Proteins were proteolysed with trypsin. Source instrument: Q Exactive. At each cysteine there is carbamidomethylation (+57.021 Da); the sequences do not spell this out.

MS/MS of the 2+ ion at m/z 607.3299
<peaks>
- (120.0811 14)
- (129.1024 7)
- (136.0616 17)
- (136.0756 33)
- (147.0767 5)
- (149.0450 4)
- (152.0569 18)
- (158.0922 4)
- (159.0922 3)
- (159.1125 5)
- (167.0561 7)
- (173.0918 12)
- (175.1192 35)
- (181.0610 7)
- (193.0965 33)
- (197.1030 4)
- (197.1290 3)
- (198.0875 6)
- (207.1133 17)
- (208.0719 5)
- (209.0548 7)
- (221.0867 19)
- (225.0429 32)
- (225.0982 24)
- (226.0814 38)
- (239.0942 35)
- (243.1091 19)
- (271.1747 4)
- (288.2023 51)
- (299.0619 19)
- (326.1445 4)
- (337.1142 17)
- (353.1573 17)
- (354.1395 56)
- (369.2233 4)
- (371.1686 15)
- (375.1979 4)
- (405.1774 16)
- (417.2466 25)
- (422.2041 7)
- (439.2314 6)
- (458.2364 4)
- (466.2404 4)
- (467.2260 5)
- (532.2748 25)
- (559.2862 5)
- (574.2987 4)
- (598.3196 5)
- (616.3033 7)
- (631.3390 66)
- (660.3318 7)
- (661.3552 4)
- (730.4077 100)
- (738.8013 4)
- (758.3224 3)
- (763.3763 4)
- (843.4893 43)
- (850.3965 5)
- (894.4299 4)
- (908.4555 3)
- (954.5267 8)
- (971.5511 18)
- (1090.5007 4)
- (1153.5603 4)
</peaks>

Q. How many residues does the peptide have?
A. 10 residues.

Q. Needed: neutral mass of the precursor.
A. Taking the proton mass 1.00728 off the m/z and then multiplying by 2 gives 1212.645 Da.

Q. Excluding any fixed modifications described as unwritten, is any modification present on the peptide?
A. No, there is none to report.

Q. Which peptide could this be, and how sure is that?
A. QNQIVVDEIR
P(correct): 0.99

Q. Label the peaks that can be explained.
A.
175.1192	y1 +R
288.2023	y2 +I
417.2466	y3 +E
532.2748	y4 +D
631.3390	y5 +V
730.4077	y6 +V
843.4893	y7 +I
971.5511	y8 +Q
243.1091	b2 +QN
371.1686	b3 +Q
158.0922	y1-NH3
271.1747	y2-NH3
954.5267	y8-NH3
225.0982	b2-H2O
226.0814	b2-NH3
353.1573	b3-H2O
354.1395	b3-NH3
466.2404	b4-H2O
467.2260	b4-NH3
908.4555	b8-H2O
598.3196	prec-H2O^2

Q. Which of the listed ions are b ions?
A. b2 and b3.

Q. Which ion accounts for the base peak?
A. m/z 730.4077 is due to y6, that is, the last 6 residues (VVDEIR), charge 1+.

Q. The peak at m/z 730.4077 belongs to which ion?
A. The ion observed at m/z 730.4077 is y6. It represents the last 6 residues (VVDEIR), charge 1+.

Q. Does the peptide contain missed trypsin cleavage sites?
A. None.